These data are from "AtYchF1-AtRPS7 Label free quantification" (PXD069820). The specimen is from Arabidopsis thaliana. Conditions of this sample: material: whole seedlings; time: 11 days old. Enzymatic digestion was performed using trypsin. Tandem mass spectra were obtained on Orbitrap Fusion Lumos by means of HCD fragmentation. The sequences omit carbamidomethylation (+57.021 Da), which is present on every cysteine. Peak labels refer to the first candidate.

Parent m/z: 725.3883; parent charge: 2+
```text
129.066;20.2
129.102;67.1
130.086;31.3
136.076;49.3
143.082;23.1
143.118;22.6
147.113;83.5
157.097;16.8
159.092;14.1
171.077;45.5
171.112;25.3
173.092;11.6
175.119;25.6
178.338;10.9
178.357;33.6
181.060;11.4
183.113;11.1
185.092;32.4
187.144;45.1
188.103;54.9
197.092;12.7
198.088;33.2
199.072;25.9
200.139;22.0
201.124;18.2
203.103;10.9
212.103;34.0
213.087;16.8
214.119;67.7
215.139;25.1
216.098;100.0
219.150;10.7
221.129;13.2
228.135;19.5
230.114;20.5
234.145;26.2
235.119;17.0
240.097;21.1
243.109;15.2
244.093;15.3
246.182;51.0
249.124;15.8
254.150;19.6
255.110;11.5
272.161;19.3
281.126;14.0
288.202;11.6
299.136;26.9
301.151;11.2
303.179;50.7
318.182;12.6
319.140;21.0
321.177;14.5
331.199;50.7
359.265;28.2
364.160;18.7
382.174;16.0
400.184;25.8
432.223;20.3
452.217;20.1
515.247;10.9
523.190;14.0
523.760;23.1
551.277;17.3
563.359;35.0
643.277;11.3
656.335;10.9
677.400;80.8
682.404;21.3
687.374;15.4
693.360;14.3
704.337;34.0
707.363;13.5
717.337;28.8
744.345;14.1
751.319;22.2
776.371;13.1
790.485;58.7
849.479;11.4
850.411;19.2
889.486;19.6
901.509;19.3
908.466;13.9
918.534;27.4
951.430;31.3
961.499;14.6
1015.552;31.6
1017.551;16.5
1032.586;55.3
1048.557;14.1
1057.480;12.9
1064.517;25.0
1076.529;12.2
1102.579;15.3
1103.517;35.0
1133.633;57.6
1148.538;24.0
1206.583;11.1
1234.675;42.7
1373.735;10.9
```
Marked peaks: y1-H2O = 129.102 | y1-NH3 = 130.086 | y1 = 147.113 | a2 = 188.103 | b2-H2O = 198.088 | b2-NH3 = 199.072 | b2 = 216.098 | y2 = 246.182 | b3-H2O = 299.136 | GFI internal = 318.182 | NGF internal = 319.140 | y3 = 359.265 | b4-H2O = 400.184 | INGF internal = 432.223 | y5 = 563.359 | y6 = 677.400 | y7 = 790.485 | y8-NH3 = 901.509 | y8 = 918.534 | y9-NH3 = 1015.552 | y9 = 1032.586 | y10 = 1133.633 | y11 = 1234.675
Leading candidate: NTTTNQINGFIVK - 99%
Chemical formula: C63H104N18O21 | Cleavages seen: 10 of 12 | Neutral mass: 1448.762 Da | Residues whose order the peaks leave open: N1-T2, G9-F10